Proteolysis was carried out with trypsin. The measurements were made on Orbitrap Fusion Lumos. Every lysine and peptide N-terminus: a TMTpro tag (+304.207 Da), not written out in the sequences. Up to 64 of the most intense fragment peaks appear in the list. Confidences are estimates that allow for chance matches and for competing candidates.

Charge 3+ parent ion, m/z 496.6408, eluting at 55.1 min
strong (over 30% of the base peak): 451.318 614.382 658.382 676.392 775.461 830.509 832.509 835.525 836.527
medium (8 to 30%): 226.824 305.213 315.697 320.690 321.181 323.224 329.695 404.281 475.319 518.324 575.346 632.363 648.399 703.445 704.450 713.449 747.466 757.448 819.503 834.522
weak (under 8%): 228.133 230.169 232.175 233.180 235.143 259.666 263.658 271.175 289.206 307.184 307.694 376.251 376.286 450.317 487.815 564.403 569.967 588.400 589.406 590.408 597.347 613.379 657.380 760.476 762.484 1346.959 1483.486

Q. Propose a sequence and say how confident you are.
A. VNGTVVYK
Match confidence: 0.99

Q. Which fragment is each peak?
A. y_1 +K (451.32), y_2 +Y (614.38), y_2^2+ (307.69), y_3 +V (713.45), b_1 +V (404.28), b_2 +N (518.32), b_3 +G (575.35), b_4 +T (676.39), b_5 +V (775.46), b_4-18 (658.38), b_5-18 (757.45), a_1 (376.29), a_4 (648.40), a_5 (747.47), whole tag (305.21)

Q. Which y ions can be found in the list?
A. y1, y2 and y3.

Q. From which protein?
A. ABC-type transporter involved in lipoprotein release (lolE, Q6MIL7), residues 189 to 196.

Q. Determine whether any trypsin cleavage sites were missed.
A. None present.

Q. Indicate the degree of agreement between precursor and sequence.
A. The calculated m/z is 496.6408, so the error is +0.1 ppm.